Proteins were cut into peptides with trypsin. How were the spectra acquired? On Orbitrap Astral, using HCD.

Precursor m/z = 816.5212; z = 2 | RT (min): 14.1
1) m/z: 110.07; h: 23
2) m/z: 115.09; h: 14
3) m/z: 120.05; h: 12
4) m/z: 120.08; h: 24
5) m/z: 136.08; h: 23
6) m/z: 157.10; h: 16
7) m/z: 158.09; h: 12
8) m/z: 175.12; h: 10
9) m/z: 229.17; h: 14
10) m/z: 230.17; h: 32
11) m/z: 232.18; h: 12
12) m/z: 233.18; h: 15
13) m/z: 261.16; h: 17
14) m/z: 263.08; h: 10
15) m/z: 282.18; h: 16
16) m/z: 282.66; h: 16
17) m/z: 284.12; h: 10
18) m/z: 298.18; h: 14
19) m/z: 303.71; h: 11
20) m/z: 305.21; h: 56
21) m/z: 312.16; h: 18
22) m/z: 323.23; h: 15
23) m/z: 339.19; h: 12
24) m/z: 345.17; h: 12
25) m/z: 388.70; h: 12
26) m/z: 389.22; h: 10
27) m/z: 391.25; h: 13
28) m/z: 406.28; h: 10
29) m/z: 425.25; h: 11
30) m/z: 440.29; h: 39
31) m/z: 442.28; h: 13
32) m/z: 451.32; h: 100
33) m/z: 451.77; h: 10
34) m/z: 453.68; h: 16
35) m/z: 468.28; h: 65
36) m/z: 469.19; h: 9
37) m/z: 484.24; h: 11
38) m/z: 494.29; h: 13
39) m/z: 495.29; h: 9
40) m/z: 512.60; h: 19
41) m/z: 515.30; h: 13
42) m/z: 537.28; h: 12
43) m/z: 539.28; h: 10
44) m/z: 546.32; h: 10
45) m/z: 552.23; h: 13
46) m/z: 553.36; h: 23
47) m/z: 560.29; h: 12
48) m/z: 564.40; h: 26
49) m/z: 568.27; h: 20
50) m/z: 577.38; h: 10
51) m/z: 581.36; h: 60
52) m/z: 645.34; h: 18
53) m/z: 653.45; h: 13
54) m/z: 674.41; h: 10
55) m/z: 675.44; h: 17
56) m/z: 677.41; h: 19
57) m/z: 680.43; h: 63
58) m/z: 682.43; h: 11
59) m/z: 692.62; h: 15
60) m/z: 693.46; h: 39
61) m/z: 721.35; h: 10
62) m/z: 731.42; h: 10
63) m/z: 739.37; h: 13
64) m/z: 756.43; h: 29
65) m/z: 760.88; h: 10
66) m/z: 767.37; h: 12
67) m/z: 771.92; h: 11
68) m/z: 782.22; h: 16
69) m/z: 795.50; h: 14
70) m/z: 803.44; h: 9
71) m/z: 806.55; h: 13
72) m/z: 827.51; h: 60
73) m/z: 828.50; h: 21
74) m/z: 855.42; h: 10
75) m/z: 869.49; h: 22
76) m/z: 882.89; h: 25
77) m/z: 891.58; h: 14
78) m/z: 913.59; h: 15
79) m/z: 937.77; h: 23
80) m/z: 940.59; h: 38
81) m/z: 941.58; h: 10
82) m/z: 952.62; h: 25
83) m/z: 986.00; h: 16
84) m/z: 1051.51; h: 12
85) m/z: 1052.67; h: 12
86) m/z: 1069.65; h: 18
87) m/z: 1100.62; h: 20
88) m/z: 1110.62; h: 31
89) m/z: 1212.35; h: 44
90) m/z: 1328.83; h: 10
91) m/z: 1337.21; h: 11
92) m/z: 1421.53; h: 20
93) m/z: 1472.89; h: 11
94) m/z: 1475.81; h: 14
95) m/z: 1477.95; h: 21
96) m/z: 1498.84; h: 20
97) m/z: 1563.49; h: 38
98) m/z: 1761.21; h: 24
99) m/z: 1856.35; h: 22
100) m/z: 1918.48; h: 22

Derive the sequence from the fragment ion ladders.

The precursor m/z of 816.5212 at charge 2+ translates to a neutral mass of 1631.028 Da.

We read the y series from the C-terminus, starting from water plus a proton (19.018):
y1 451.32: +432.30 = K(+304.21)
y2 564.40: +113.08 = L/I
y ion 952.62: +388.22 = a gap that this step does not resolve
Final y -> MH+: 679.42 = a gap that this step does not resolve

Reading the b ions from the N-terminus, with a proton (1.007) as the start:
b1 468.28: +467.27 = Y with the terminal +304.21
b2 581.36: +113.08 = L/I
b3 680.43: +99.07 = V
b4 827.51: +147.08 = F
b5 940.59: +113.08 = L/I
Step from the final b ion to the whole peptide (MH+ - H2O): 673.43 = a gap that this step does not resolve

From b 940.59, y 564.40 and the neutral mass: 128.05 = Q

Assigned peptide [TMTpro]-YLVFLQIK[TMTpro], theoretical mass 1631.031 Da. The steps do not tell L from I, so the letters chosen there are not shown by the ladders.

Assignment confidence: confident
Fragment annotation: 451.32 [y1], 564.40 [y2], 952.62 [y5], 468.28 [b1], 581.36 [b2], 680.43 [b3], 827.51 [b4], 940.59 [b5], 675.44 [y3-NH3], 440.29 [a1], 553.36 [a2], 389.22 [internal FLQ], 120.08 [immonium F], 136.08 [immonium Y]